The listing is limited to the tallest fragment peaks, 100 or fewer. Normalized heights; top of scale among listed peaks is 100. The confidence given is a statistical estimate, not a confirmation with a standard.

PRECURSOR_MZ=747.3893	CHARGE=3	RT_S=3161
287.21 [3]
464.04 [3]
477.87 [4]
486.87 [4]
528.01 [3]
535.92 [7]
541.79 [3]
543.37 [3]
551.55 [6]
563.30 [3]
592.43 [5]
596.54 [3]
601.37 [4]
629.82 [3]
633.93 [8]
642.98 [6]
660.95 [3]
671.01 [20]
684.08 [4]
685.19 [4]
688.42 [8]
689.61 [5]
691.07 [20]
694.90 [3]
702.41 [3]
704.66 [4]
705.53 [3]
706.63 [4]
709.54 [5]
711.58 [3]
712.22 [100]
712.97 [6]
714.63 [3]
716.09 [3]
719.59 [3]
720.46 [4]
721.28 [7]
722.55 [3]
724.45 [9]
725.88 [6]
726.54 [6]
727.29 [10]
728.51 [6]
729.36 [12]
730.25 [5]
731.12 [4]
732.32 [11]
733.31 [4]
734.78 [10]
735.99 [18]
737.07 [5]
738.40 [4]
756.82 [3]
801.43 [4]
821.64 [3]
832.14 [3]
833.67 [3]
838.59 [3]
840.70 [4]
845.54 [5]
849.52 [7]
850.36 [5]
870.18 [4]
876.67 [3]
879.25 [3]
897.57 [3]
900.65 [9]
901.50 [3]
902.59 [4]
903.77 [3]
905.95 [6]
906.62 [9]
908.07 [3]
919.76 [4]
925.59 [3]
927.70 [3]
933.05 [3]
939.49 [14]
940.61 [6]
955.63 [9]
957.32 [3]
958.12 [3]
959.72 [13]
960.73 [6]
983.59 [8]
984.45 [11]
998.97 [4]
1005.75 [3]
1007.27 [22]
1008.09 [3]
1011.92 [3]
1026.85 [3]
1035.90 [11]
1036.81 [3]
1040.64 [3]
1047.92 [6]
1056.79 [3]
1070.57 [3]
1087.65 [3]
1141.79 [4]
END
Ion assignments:
- b5, 543.37
- y4, 551.55
- y12++, 671.01
- y5, 688.42
- y18+++, 691.07
- b8, 900.65
- b8 isotope, 901.50
- y7, 902.59
- y7 isotope, 903.77
- b9-H2O, 939.49
- y17++, 955.63
- y8, 959.72
- y8 isotope, 960.73
- b18++, 983.59
- y18++, 1035.90
- y9, 1087.65
Match: AVC[+57.0215]VLK[+57.0215]GDGPVQGTIHFEQK
Probability: 70%
Other contenders: none

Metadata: Source organism: Mus musculus. Proteins were proteolysed with trypsin. Acquired on LTQ Orbitrap Elite with CID. Fragment m/z values are accurate only to about 0.5.